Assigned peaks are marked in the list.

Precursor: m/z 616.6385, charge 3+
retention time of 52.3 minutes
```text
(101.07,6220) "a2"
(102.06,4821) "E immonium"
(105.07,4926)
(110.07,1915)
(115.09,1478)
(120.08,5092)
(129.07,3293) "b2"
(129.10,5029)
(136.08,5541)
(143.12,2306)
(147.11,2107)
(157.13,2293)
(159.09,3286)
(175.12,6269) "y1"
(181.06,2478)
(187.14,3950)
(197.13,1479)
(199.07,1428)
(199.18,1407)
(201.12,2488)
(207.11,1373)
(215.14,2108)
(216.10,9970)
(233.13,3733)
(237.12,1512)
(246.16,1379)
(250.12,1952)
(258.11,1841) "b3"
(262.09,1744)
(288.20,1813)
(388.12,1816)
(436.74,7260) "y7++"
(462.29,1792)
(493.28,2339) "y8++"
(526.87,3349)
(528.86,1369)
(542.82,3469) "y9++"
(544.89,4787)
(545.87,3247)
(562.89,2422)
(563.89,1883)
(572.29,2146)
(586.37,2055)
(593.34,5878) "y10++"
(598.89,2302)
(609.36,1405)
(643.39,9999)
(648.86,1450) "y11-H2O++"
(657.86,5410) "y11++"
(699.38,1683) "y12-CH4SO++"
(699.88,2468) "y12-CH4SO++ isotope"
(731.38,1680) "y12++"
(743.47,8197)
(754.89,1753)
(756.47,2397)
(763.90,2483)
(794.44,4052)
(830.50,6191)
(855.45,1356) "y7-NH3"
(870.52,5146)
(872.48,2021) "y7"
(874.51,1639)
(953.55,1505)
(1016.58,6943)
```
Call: GAEEM(ox)ETVIPVDVMRR, probability 0.99
Chemical formula: C76H130N22O27S2; Calculated monoisotopic mass: 1846.8917 Da; Precursor mass error: +1.1 ppm; Share of listed intensity explained: 27%; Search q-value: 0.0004; Protein's organism: Homo sapiens; Precursor neutral mass: 1846.894 Da

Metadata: Biological source: Homo sapiens. Conditions of this sample: material: lung tissue, laser capture microdissected; clinical group: non-fibrotic control. Cleavage enzyme: trypsin. Mass spectrometer: Q Exactive HF. Fragmentation method: HCD.